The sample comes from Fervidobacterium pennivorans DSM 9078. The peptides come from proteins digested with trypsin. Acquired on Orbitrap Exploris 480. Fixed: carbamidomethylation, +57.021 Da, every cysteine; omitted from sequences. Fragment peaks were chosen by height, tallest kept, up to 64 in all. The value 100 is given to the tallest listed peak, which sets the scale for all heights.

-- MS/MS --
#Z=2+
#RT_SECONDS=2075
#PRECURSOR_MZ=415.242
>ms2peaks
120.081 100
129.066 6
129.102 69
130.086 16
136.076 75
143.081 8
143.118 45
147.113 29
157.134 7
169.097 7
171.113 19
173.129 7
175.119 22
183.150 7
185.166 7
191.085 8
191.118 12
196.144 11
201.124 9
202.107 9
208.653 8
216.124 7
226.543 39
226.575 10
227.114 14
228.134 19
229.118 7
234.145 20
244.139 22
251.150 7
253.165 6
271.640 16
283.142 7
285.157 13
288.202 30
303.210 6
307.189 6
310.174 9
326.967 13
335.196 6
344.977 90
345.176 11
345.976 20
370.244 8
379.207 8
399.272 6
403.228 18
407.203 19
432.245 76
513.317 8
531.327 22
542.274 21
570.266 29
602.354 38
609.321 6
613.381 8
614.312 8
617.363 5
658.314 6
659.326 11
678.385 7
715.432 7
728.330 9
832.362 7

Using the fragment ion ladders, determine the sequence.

Precursor (2+) at m/z 415.242: neutral mass 828.469 Da.

y ions read from the C-terminal end; the starting point is water plus a proton (19.018):
y1 147.113: +128.095 = K
y2 234.145: +87.032 = S
y3 335.196: +101.051 = T
y4 432.245: +97.049 = P
y6 602.354: +170.109 = a mass that would fit A + V, or G + L/I
y7 715.432: +113.078 = L/I
Delta (MH+ - last y): 114.04 = perhaps N, or G + G

Here is the b series, read from the N-terminus and starting from a proton (1.007):
b ion 228.134: +227.127 = a mass that would fit A + R, or L/I + N, or Q + V
b ion 285.157: +57.023 = G

Joining the ladders at b 285.157 and y 432.245: 113.08 = L/I

Partial sequence: [114.04]LGLPTSK. Read L as L or I.

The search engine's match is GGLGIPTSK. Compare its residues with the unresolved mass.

The gap of 114.04 is GG, calculated 114.043.
Total: 828.471 Da calculated, 828.469 Da from the precursor.

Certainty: very high, 99%
Identified fragments: 147.113 -> y1; 234.145 -> y2; 335.196 -> y3; 432.245 -> y4; 602.354 -> y6; 715.432 -> y7; 228.134 -> b3; 285.157 -> b4; 129.102 -> y1-H2O; 130.086 -> y1-NH3